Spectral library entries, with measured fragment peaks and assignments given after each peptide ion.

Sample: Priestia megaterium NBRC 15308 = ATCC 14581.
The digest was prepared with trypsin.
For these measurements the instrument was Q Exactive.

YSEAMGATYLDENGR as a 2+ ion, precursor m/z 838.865
119.0489 85
127.0863 86
129.1019 34
136.0756 999 imm Y
139.0862 27
143.0454 17
149.5005 16
155.0809 62 internal AT-H2O
158.0916 117 y1-NH3
160.0760 17
164.0710 19
171.0766 38
171.9617 15
173.0917 77 internal AT
174.0913 25
175.0892 72 internal AM-CO
175.1187 152 y1
178.0859 168
181.0610 17
183.0762 72 internal EA-H2O
188.0705 20
189.0691 49 internal MG
189.0856 49 internal SE-CO
192.3522 18
193.6398 15
199.0551 20
199.0708 178 internal SE-H2O
201.0867 173 internal EA
203.0843 68 internal AM
205.0968 20
211.1067 28
212.1024 48 internal GAT-H2O
215.1144 39 y2-NH3
216.0647 123
217.0820 249 internal SE
223.1075 317 a2
223.3647 19
227.0657 16 internal DE-H2O
227.1004 21
230.1127 17 internal GAT
232.1399 95 y2
233.0918 421 b2-H2O
237.1226 59
241.0818 45
245.0747 31 internal DE
247.1064 17
249.1214 17
251.1014 327 b2
260.1057 68 internal AMG
261.1239 55
270.1076 325 internal SEA-H2O
288.1184 628 internal SEA
298.1013 44
312.1305 28
314.1154 47
321.1257 32
325.1496 38
327.1293 30
329.1570 87 y3-NH3
334.1403 41
335.1238 40
346.1824 427 y3
362.1344 321 b3-H2O
375.1667 30
380.1482 112 b3
398.1655 18
400.1481 106
406.1611 108
418.1567 79
423.1730 20
433.1717 101 b4-H2O
451.1805 74 b4
457.2167 145 y4-H2O
458.1631 24
471.1904 36
475.2253 940 y4
489.1964 181
528.2172 17
529.2161 25
539.1887 17
573.2286 64 y5-NH3
590.2524 366 y5
686.3099 42 y6-NH3
703.3323 288 y6
849.3717 19 y7-NH3
866.3987 390 y7
923.4255 18
949.4387 19 y8-H2O
950.4216 21 y8-NH3
967.4473 551 y8
1038.4923 124 y9
1077.4904 203 y10-H2O
1095.5040 958 y10
1142.1440 20
1208.5280 70 y11-H2O
1226.5466 336 y11
1227.9803 18
1228.5374 48
1297.6042 23
1298.5804 70
ID confidence: near certain

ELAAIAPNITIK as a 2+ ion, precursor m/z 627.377
87.0558 36 imm N
87.1000 22
101.0711 31
102.0554 74 a1
103.0547 22
112.1123 11
113.0709 17
115.0867 70
120.0808 999
127.0859 20
129.0657 71
129.1022 126 y1-H2O
130.0656 28
130.0860 52 y1-NH3
131.0490 27
136.0757 35
141.0656 58
141.1023 19
143.0814 47
147.1123 83 y1
152.1066 25
155.0814 25
157.0971 15
157.1335 122
158.0918 20
159.0918 30
161.0921 31
165.1020 336
167.1178 28
169.0967 27
170.1171 31
173.0547 13
173.1281 58
175.1190 79
183.1488 30
185.1279 116
186.0902 30
187.1431 24
195.1133 27
196.1449 11
197.1283 275
200.1400 18
201.0871 32
201.1231 23
211.1438 69
212.1029 180
212.1400 37
215.1387 702 a2
217.0813 27
221.1279 26
225.1230 139 b2-H2O
229.1312 17
229.1538 177
233.1641 16
242.0806 129
242.1480 24
243.1335 264 b2
256.1652 94 internal LAA
259.1073 182
266.1493 50
268.1651 249
272.1703 58
276.1340 281
296.1602 561 b3-H2O
311.1694 28
314.1709 195 b3
325.1859 189 internal PNI
339.2020 97
340.1855 26
344.1978 24
361.2420 58 y3
367.1968 201 b4-H2O
368.2308 23
383.2265 92
385.2069 56 b4
389.2174 19
396.2231 22 internal IAPN
408.2232 80
426.2341 40 internal PNIT
440.2102 15
440.2623 47
453.2664 27
474.3280 24 y4
477.2826 37
479.2594 32
497.2730 27
520.2898 54
521.3082 30
537.3139 428
592.3460 25
650.3967 244
667.3952 13
685.4228 331 y6
756.4617 172 y7
765.4198 37
866.4690 40
869.5449 62 y8
979.5494 47
1011.6180 18 y10
1126.8005 15
ID confidence: near certain

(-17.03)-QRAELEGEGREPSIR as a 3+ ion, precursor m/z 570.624
120.0807 47
129.1021 229
130.0496 23
130.0652 37
130.0860 47
130.0967 26
136.0753 43
141.0659 20
145.0972 36
147.1126 41
155.0812 23
155.1180 23
156.1126 32
158.0922 94 y1-NH3
169.0606 18 internal EG-H2O
172.1081 20
173.0923 35 internal AE-CO
175.1189 475 y1
181.0966 24
187.0706 39 internal EG
195.1125 32
197.1029 26
197.1287 31
199.1805 68
200.1393 55
201.0866 69 internal AE
201.1229 56 internal SI
209.0918 59
215.1393 42 internal EL-CO
226.1190 29
227.0665 17
228.6492 25
236.6472 21 y4++
240.1450 54 a2
243.1328 84 internal EL
251.1144 40 b2-NH3
252.1700 24
271.1773 23 y2-NH3
294.1469 44
295.2123 67
311.1726 74
313.2231 34
315.1756 22
322.1507 72 b3-NH3
326.1426 24
339.1784 33 b3
353.2179 62
354.1748 21
370.7070 18 y6-NH3++
372.1766 67 internal ELE
375.2354 33 y3
397.1708 37
399.2220 39 y7-NH3++
424.2557 37
440.2215 59 a4
451.1911 61 b4-NH3
454.2757 17 y4-H2O
455.2635 23 y4-NH3
456.2909 100
468.2208 178 b4
472.2870 423 y4
475.7207 27
492.2483 35 y9-NH3++
510.2547 18
528.2657 65
535.2748 184
551.2807 23
553.2991 79
555.2694 103 b10++
565.2866 39 y10++
567.3237 28
581.3035 86 b5
583.3168 32 y5-H2O
585.3328 17
601.3312 47 y5
626.2713 47
677.3441 29 y12-H2O++
682.3518 46 a6
685.3534 20
686.3491 39 y12++
702.8304 58 b13-H2O++
703.3215 21 b13-NH3++
710.3466 147 b6
754.3787 123
767.3693 117 b7
797.4291 42 y7-NH3
800.3950 32
814.4512 482 y7
840.3992 20
868.4137 87 a8
896.4109 80 b8
911.5800 25
1000.5141 302 y9
1210.5790 103 a11
1238.5718 71 b11
1242.6433 190 y11
1394.6624 135 a13
1422.6632 131 b13
1442.7181 146 y13
1709.8556 999 p
ID confidence: near certain

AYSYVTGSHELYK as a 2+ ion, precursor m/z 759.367
116.2292 27
120.0814 33
120.5295 28
129.1020 162 y1-H2O
130.0861 121 y1-NH3
136.0756 999 imm Y
147.1121 88 y1
149.0441 52
156.4055 27
163.9834 30
173.4255 30
175.1183 90
186.0867 124
187.0705 86
201.1230 37 internal VT
207.1128 628 a2
216.0981 40
218.1491 73
223.1069 328 internal YS-CO
225.0429 51
233.0914 43 internal YS-H2O
235.1076 267 b2
235.1440 86
240.1001 34
251.1024 288 internal YS
267.1068 66 internal HE
281.0496 54
289.1549 45
299.0592 355
300.1543 114
304.1284 400 b3-H2O
310.1734 39 y2
322.1387 151 b3
329.1814 52
332.1582 35
350.1740 43
356.1910 43
359.0270 148
362.1805 51
383.1684 39 internal TGSH
401.2864 40
411.1598 63 internal GSHE
420.6510 43
512.2075 87
524.2454 119
552.2981 33 y4
607.2829 62
611.2719 46
625.2957 93
662.0718 37
689.3590 56 y5
724.3616 62
788.3539 108
833.4147 113 y7
882.2909 34
934.4654 263 y8
935.4516 99
1033.5173 150 y9
1347.7233 53
ID confidence: near certain